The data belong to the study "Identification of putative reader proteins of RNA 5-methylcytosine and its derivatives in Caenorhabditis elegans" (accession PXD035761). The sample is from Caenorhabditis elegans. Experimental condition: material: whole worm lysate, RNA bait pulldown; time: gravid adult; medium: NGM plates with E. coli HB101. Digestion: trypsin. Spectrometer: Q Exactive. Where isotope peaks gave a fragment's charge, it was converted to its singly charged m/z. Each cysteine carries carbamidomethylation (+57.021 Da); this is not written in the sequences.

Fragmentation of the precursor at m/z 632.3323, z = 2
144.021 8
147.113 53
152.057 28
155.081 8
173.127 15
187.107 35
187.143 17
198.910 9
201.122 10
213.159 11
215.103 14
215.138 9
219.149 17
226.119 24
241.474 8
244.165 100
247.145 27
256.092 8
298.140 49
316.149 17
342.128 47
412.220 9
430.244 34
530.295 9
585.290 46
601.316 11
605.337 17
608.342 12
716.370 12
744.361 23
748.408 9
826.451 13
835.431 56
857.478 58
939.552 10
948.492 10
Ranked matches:
  DVTLSAFTPANK [almost certain]
Modifications: none; Elemental formula: C56H90N14O19; Intensity explained: 31%; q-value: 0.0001; Source protein: G domain-containing protein (noa-1, O18196); Species: Caenorhabditis elegans; Observed mass: 1262.650 Da; Order not fixed by the main ion series: D1-V2, L4-S5, A6-F7, P9-N11
Marked peaks:
y(1)	147.113
a(2)	187.107
b(2)	215.103
b(3)-H2O	298.140
b(3)	316.149
y(4)-NH3	412.220
y(5)	530.295
b(7)-H2O	716.370
y(7)	748.408
b(8)	835.431